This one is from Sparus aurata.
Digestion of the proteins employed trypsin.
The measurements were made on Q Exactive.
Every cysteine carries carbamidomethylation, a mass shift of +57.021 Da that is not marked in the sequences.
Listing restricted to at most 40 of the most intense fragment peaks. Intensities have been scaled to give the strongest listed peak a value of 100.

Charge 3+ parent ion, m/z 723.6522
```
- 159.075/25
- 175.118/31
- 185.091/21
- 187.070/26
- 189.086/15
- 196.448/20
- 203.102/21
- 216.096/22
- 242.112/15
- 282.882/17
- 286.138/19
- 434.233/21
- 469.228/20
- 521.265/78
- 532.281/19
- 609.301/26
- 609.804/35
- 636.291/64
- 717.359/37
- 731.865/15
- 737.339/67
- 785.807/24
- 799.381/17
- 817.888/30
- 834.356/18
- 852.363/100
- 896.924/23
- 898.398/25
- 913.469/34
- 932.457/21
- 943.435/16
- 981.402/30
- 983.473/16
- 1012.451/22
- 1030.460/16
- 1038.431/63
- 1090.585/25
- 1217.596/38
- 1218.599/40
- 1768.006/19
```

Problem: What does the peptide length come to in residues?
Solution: Residue count: 21.

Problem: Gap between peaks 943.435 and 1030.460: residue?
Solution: The gap equals 87.025 and corresponds to serine (S), which has a residue mass of 87.032.

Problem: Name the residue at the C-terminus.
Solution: R, that is, arginine.

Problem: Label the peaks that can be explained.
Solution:
  175.12 y1+ +R
  434.23 y4+ +TAS
  521.27 y5+ +S
  636.29 y6+ +D
  737.34 y7+ +T
  852.36 y8+ +D
  981.40 y9+ +E
  1038.43 y10+ +G
  799.38 b7+
  943.44 b9+ +SG
  1030.46 b10+ +S
  834.36 y8-H2O+
  1012.45 b10-H2O+
  159.08 TG internal
  185.09 SP internal
  187.07 GE internal
  189.09 ST internal
  469.23 PLEE internal

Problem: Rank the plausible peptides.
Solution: KSPLEEDSGSTGEDTDSTASR (99%)